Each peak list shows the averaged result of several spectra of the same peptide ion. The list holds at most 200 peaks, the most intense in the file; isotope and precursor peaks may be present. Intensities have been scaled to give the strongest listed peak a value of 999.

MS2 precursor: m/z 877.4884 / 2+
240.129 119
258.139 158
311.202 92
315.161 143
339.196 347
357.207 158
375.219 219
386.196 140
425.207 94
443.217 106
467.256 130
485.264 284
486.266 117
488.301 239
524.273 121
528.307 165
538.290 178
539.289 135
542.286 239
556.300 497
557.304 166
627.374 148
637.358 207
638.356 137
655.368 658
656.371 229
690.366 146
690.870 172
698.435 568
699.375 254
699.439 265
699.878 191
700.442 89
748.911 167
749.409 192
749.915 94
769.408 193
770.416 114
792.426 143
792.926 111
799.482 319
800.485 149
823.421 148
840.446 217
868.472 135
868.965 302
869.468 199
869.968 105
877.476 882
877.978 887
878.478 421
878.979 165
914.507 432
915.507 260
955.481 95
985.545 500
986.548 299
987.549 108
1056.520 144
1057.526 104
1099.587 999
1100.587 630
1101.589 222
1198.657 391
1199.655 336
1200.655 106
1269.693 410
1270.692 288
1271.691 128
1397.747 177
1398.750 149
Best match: GISVQAVNADTPILDIK (99%)
Modified residues: none; Formula: C77H132N20O26; Calculated monoisotopic mass: 1752.9622 Da; Order not fixed by the main ion series: G1-I2, P12-I13, D15-K17
Assignments:
m/z 240.129: b3-H2O+
m/z 258.139: b3+
m/z 315.161: int. SVQ
m/z 339.196: b4-H2O+
m/z 357.207: b4+
m/z 375.219: y3+
m/z 386.196: int. SVQA
m/z 467.256: b5-H2O+
m/z 485.264: b5+
m/z 486.266: b5+ M+1
m/z 488.301: y4+
m/z 528.307: a6+
m/z 538.290: b6-H2O+
m/z 556.300: b6+
m/z 557.304: b6+ M+1
m/z 627.374: a7+
m/z 637.358: b7-H2O+
m/z 638.356: b7-H2O+ M+1
m/z 655.368: b7+
m/z 656.371: b7+ M+1
m/z 690.366: y13-H2O++
m/z 690.870: y13-NH3++
m/z 698.435: y6+
m/z 699.375: y13++
m/z 699.439: y6+ M+1
m/z 699.878: y13++ M+1
m/z 700.442: y6+ M+2
m/z 748.911: y14++
m/z 749.409: y14++ M+1
m/z 749.915: y14++ M+2
m/z 769.408: b8+
m/z 770.416: b8+ M+1
m/z 792.426: y15++
m/z 792.926: y15++ M+1
m/z 799.482: y7+
m/z 800.485: y7+ M+1
m/z 823.421: b9-NH3+
m/z 840.446: b9+
m/z 868.472: precursor-H2O++
m/z 868.965: precursor-NH3++
m/z 869.468: precursor-NH3++ M+1
m/z 869.968: precursor-NH3++ M+2
m/z 877.476: precursor++
m/z 877.978: precursor++ M+1
m/z 878.478: precursor++ M+2
m/z 878.979: precursor++ M+3
m/z 914.507: y8+
m/z 915.507: y8+ M+1
m/z 955.481: b10+
m/z 985.545: y9+
m/z 986.548: y9+ M+1
m/z 987.549: y9+ M+2
m/z 1056.520: b11+
m/z 1057.526: b11+ M+1
m/z 1099.587: y10+
m/z 1100.587: y10+ M+1
m/z 1101.589: y10+ M+2
m/z 1198.657: y11+
m/z 1199.655: y11+ M+1
m/z 1200.655: y11+ M+2
m/z 1269.693: y12+
m/z 1270.692: y12+ M+1
m/z 1271.691: y12+ M+2
m/z 1397.747: y13+
m/z 1398.750: y13+ M+1

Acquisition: Biological source: Zea mays. Ions fragmented via CID.